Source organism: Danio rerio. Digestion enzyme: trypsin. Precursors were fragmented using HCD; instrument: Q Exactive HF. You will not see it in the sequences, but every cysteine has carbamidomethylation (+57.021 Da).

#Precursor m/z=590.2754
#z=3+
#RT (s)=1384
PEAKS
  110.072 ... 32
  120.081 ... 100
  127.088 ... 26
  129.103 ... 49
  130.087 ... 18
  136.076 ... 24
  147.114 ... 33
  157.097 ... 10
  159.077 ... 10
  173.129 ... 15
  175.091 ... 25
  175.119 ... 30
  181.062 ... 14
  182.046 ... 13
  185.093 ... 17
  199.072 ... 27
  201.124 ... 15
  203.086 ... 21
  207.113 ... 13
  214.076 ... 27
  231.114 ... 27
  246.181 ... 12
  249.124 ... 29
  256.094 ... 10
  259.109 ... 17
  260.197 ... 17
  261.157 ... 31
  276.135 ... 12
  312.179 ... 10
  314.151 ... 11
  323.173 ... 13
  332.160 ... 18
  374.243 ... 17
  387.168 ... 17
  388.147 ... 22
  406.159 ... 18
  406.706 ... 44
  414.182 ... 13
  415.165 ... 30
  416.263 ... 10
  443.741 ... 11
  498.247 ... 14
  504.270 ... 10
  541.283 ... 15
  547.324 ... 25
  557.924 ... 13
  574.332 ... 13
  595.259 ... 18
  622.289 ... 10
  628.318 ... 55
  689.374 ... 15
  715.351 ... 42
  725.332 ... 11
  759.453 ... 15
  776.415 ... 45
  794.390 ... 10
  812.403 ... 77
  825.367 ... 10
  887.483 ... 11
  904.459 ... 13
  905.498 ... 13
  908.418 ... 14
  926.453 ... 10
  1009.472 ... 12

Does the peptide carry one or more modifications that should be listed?
Yes: oxidation on M4.

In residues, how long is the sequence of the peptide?
The peptide is 15 residues long.

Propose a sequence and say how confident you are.
QGVM[Oxidation]YFTNPSSTQHR [firm]

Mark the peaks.
110.072: imm. H, 120.081: imm. F, 136.076: imm. Y, 175.119: y1, 312.179: y2, 406.706: y7²⁺, 414.182: b4-H2O, 415.165: b4-NH3, 541.283: y4, 595.259: b5, 628.318: y5, 715.351: y6, 794.390: y7-H2O, 812.403: y7, 825.367: b7-H2O, 926.453: y8, 1009.472: y9-H2O

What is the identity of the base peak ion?
The peak at m/z 120.081 belongs to imm. F, i.e. the immonium ion of phenylalanine.